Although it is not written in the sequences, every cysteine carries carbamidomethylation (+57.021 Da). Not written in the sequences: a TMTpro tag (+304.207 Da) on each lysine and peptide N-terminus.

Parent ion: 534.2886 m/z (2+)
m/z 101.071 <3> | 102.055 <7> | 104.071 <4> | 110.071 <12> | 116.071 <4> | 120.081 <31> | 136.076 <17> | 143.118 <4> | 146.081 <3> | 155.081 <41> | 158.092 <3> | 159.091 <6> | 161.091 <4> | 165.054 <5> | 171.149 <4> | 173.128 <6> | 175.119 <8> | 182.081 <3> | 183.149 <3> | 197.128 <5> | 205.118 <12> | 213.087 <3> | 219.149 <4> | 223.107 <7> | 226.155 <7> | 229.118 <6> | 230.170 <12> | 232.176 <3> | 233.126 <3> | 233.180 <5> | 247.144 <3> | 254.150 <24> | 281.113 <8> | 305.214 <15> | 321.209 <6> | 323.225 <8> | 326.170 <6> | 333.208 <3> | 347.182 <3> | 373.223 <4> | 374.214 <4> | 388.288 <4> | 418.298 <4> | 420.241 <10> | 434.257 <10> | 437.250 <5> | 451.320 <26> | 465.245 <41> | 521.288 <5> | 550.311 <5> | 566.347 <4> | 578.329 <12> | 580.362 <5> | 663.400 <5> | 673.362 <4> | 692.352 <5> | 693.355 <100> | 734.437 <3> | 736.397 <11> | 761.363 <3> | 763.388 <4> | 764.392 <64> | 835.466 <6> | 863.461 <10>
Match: CLDAVVS [very likely]
PTMs: only the fixed ones; Precursor error: -2.5 ppm; Explained intensity: 42%; Bond coverage: 5 of 6; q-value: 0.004; Neutral mass: 1066.563 Da; Specificity: one end was not made by the enzyme
Fragment ions:
m/z 101.071 <3> ? | 102.055 <7> ? | 104.071 <4> ? | 110.071 <12> ? | 116.071 <4> ? | 120.081 <31> ? | 136.076 <17> ? | 143.118 <4> ? | 146.081 <3> ? | 155.081 <41> ? | 158.092 <3> ? | 159.091 <6> ? | 161.091 <4> ? | 165.054 <5> ? | 171.149 <4> ? | 173.128 <6> ? | 175.119 <8> ? | 182.081 <3> ? | 183.149 <3> ? | 197.128 <5> ? | 205.118 <12> y2 | 213.087 <3> ? | 219.149 <4> ? | 223.107 <7> ? | 226.155 <7> ? | 229.118 <6> ? | 230.170 <12> ? | 232.176 <3> ? | 233.126 <3> ? | 233.180 <5> ? | 247.144 <3> ? | 254.150 <24> ? | 281.113 <8> ? | 305.214 <15> cleaved tag | 321.209 <6> ? | 323.225 <8> ? | 326.170 <6> ? | 333.208 <3> ? | 347.182 <3> ? | 373.223 <4> ? | 374.214 <4> ? | 388.288 <4> ? | 418.298 <4> ? | 420.241 <10> ? | 434.257 <10> ? | 437.250 <5> a1 | 451.320 <26> ? | 465.245 <41> b1 | 521.288 <5> ? | 550.311 <5> ? | 566.347 <4> ? | 578.329 <12> b2 | 580.362 <5> ? | 663.400 <5> ? | 673.362 <4> ? | 692.352 <5> ? | 693.355 <100> b3 | 734.437 <3> ? | 736.397 <11> a4 | 761.363 <3> ? | 763.388 <4> ? | 764.392 <64> b4 | 835.466 <6> a5 | 863.461 <10> b5

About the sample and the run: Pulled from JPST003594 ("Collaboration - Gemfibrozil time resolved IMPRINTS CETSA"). Material from Homo sapiens was analysed. Recorded for this sample: strain: PC3; fraction: 5. The proteins underwent trypsin digestion. Spectra were recorded on Q Exactive using HCD fragmentation.